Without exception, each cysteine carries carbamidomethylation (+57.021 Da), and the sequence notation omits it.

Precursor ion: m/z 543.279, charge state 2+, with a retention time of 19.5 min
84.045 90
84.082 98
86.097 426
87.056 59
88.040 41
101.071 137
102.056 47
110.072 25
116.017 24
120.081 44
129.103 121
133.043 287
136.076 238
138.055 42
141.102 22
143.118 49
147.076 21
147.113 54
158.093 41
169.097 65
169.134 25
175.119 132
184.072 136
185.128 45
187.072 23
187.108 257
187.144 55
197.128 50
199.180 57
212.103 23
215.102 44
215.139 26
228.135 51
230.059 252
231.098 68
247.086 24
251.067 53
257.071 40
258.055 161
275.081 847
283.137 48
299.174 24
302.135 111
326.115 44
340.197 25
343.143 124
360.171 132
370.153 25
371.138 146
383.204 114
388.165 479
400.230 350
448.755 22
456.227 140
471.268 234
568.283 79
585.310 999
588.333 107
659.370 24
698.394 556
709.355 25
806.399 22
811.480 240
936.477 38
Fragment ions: Imm-L/I = 86.097, Imm-N = 87.056, a1 = 133.043, int(AP-CO) = 141.102, y1-NH3 = 158.093, int(AP) = 169.097, y1 = 175.119, int(NL) = 228.135, a2 = 247.086, b2-H2O = 257.071, b2-NH3 = 258.055, b2 = 275.081, int(INA) = 299.174, a3 = 360.171, b3-H2O = 370.153, b3-NH3 = 371.138, y4-NH3 = 383.204, b3 = 388.165, y4 = 400.230, y5 = 471.268, y6-NH3 = 568.283, y6 = 585.310, y7 = 698.394, y8 = 811.480
Likeliest peptide: CNLINAPAGR
Estimated probability: 99%
Formula: C44H76N16O14S
Explained intensity: 66%
Backbone bonds with an ion: 6 of 9
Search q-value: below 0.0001
Protein match: Matrix-associated zinc metalloprotease FibA (fibA, Q1CZD2)
Position in protein: 708-717
Order not fixed by the main ion series: C1-N2, P7-G9

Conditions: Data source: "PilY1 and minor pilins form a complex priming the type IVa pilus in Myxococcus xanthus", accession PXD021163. Species of origin: Myxococcus xanthus DK 1622. The proteins underwent trypsin digestion. Measured on Q Exactive.